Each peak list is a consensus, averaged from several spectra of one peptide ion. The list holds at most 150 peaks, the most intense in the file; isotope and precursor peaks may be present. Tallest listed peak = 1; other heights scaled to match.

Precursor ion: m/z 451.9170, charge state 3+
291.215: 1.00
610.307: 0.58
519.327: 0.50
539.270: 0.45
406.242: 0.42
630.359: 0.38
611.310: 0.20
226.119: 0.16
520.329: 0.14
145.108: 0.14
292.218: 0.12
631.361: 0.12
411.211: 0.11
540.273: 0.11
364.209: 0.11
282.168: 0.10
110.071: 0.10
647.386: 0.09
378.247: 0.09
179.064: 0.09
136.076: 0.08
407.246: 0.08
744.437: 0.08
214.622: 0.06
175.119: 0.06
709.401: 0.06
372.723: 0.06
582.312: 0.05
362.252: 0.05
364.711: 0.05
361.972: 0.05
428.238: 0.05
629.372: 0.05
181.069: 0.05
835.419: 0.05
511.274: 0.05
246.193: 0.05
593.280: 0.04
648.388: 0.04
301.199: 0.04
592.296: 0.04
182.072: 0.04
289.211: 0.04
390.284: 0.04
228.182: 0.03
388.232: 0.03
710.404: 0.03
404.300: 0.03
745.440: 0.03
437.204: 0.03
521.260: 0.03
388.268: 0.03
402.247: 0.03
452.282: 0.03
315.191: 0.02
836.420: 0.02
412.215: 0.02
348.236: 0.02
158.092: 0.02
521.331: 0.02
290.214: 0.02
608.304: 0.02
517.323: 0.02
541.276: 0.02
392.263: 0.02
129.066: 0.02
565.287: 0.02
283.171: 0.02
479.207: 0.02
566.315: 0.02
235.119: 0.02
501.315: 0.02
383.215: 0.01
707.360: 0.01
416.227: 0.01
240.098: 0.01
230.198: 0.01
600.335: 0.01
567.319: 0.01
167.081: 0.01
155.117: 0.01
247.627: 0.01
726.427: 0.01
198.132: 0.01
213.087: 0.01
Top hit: [iTRAQ4plex]-HEQAPQIDK[iTRAQ4plex]
Reliability: 99%
Modified residues: an iTRAQ 4-plex tag on the N-terminus and an iTRAQ 4-plex tag on K9 | Calculated mass: 1352.7292 Da | Backbone bonds with an ion: 8 of 8 | Order not fixed by the main ion series: none
Peak identities: 110.071 [Imm-H], 145.108 [tag ion], 226.119 [int. PQ], 282.168 [b1], 283.171 [b1 iso1], 291.215 [y1], 292.218 [y1 iso1], 315.191 [y4-H2O²⁺], 364.209 [y5-NH3²⁺], 364.711 [y5-NH3²⁺ iso1], 372.723 [y5²⁺], 383.215 [a2], 388.232 [y2-H2O], 406.242 [y2], 407.246 [y2 iso1], 411.211 [b2], 412.215 [b2 iso1], 501.315 [y3-H2O], 511.274 [a3], 519.327 [y3], 520.329 [y3 iso1], 521.260 [b3-H2O], 521.331 [y3 iso2], 539.270 [b3], 540.273 [b3 iso1], 541.276 [b3 iso2], 582.312 [a4], 592.296 [b4-H2O], 593.280 [b4-NH3], 610.307 [b4], 611.310 [b4 iso1], 629.372 [y4-H2O], 630.359 [y4-NH3], 631.361 [y4-NH3 iso1], 647.386 [y4], 648.388 [y4 iso1], 707.360 [b5], 726.427 [y5-H2O], 744.437 [y5], 745.440 [y5 iso1], 835.419 [b6], 836.420 [b6 iso1]

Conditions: Material from Plasmodium falciparum was analysed. Note that fragmentation was by HCD.